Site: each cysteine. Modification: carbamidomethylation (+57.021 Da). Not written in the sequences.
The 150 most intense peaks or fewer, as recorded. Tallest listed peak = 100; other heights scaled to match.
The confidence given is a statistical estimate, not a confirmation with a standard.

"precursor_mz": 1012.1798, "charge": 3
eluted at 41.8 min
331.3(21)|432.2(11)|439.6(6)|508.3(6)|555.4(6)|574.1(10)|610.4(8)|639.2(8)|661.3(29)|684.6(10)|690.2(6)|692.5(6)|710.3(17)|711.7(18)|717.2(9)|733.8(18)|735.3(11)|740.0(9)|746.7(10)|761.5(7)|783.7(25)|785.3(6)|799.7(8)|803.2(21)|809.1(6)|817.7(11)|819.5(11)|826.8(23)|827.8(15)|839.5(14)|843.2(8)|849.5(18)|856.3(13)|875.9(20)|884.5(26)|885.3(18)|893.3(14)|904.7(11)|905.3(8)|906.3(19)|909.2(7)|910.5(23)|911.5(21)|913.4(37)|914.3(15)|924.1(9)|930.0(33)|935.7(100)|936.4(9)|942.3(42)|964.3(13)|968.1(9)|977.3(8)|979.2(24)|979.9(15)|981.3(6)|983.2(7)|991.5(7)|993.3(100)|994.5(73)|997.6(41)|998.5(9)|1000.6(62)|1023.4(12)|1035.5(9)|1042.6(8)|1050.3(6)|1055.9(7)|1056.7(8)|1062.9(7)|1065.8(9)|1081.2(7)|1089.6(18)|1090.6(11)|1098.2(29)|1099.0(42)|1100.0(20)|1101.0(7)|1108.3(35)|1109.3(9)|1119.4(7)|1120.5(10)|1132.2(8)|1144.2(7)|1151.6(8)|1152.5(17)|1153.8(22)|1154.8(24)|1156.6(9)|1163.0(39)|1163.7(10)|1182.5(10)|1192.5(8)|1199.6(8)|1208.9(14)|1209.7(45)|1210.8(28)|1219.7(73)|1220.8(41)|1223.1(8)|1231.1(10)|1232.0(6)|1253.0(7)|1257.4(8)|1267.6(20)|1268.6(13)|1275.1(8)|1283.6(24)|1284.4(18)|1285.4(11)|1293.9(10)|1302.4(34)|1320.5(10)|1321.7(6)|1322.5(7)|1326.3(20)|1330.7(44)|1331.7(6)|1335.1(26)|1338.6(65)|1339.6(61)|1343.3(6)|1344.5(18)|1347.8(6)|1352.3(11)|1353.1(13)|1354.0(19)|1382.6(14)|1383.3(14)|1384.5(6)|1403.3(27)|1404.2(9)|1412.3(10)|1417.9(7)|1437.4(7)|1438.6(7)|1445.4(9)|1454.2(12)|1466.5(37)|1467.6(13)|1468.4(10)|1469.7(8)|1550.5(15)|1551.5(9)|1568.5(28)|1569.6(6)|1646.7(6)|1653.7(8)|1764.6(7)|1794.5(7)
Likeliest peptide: VLQQKLEAIEDDSVKETDSSSASAATPSK 0.99
Formula: C126H212N34O52 | Mass error: +6.1 ppm | Intensity explained: 39% | From protein: Ubiquitin carboxyl-terminal hydrolase 14 (USP14, P54578) | Position in protein: 210-238 | Taxon: Homo sapiens | Precursor neutral mass: 3033.518 Da
Matched peaks:
m/z 432.2: y4
m/z 574.1: y6 +AA
m/z 661.3: y7 +S
m/z 906.3: y10 +SSA
m/z 993.3: y11 +S
m/z 1108.3: y12 +D
m/z 1338.6: y14 +ET
m/z 1466.5: y15 +K
m/z 733.8: y15^2
m/z 783.7: y16^2 +V
m/z 826.8: y17^2 +S
m/z 884.5: y18^2 +D
m/z 942.3: y19^2 +D
m/z 1062.9: y21^2 +IE
m/z 1099.0: y22^2 +A
m/z 1163.0: y23^2 +E
m/z 1219.7: y24^2 +L
m/z 1283.6: y25^2 +K
m/z 1347.8: y26^2 +Q
m/z 979.2: y28^3 +LQ
m/z 710.3: b6
m/z 910.5: b8 +EA
m/z 1023.4: b9 +I
m/z 1152.5: b10 +E
m/z 1267.6: b11 +D
m/z 1382.6: b12 +D
m/z 1469.7: b13 +S
m/z 735.3: b13^2
m/z 1568.5: b14 +V
m/z 913.4: b16^2 +KE
m/z 1231.1: b23^2
m/z 1302.4: b25^2 +AA
m/z 1055.9: b19-H2O^2
m/z 331.3: y7^2 or y3
m/z 1109.3: y12 isotope
m/z 1268.6: b11 isotope
m/z 1339.6: y14 isotope
m/z 1467.6: y15 isotope
m/z 1569.6: b14 isotope

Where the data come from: Sample source (organism): Homo sapiens. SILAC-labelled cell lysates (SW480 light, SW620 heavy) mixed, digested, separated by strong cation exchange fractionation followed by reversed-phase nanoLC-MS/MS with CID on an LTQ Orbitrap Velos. Sample details: material: cultured cells; health: colorectal cancer; mixed cell lines: SW480 (non-metastatic) and SW620 (metastatic). The protease used was trypsin. Note that the instrument was LTQ Orbitrap Velos. Expect fragment mass errors of up to 0.5 m/z.